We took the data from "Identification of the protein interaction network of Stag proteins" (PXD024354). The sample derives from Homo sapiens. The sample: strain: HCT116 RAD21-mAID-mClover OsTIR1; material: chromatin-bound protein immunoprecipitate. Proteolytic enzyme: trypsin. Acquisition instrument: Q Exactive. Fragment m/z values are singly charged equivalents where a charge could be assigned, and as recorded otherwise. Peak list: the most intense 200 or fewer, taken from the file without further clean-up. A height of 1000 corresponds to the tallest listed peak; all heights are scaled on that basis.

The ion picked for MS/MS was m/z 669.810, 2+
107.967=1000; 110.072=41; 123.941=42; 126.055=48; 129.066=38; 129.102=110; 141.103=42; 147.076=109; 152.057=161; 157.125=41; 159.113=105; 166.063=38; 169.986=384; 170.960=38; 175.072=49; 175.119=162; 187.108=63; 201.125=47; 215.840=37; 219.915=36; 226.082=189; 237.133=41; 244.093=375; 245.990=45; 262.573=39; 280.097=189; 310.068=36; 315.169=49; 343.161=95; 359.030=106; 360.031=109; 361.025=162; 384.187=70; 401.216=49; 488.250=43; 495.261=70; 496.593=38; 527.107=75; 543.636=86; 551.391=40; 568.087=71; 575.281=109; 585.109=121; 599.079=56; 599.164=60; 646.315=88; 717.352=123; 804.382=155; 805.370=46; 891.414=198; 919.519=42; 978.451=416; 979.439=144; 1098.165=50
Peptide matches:
1) SSSVSSSAASSPER - 0.99
PTMs: none
Calculated monoisotopic mass: 1337.6059 Da
Bonds covered: 10 of 13
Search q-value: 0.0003
Source protein: PH-interacting protein (PHIP, Q8WWQ0)
Residues: 1447-1460
Marked peaks: y1 +R at 175.119, y3 +PE at 401.216, y4 +S at 488.250, y5 +S at 575.281, y6 +A at 646.315, y7 +A at 717.352, y8 +S at 804.382, y9 +S at 891.414, y10 +S at 978.451, b2 +SS at 175.072, y3-NH3 at 384.187, b3-H2O at 244.093, b4-H2O at 343.161, a2 at 147.076